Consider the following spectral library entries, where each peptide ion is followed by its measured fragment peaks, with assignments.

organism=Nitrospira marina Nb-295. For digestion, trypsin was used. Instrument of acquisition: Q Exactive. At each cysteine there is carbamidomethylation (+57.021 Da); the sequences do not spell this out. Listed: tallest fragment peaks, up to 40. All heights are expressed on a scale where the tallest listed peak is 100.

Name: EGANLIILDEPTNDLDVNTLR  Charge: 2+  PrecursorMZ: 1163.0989
[1257.630, 100] = y11;
[1614.780, 78] = y14;
[1501.692, 74] = y13;
[1727.864, 56] = y15;
[467.223, 54] = b5-H2O;
[1386.678, 45] = y12;
[602.359, 34] = y5;
[553.294, 33];
[468.210, 29] = b5-NH3;
[598.316, 26] = b6;
[485.233, 22] = b5;
[440.212, 22];
[580.305, 22] = b6-H2O;
[581.292, 21] = b6-NH3;
[711.399, 20] = b7;
[1841.967, 19];
[354.137, 12] = b4-H2O;
[1369.650, 12] = y12-NH3;
[830.466, 11] = y7;
[422.199, 11];
[1840.936, 10] = y16;
[1842.940, 10];
[503.292, 10] = y4;
[1597.773, 9] = y14-NH3;
[535.284, 8];
[694.372, 8] = b7-NH3;
[356.190, 8] = internal GANL;
[666.373, 7];
[175.118, 7] = y1;
[457.239, 6] = a5;
[341.213, 6] = internal NLI;
[288.202, 5] = y2
Confidence: 99%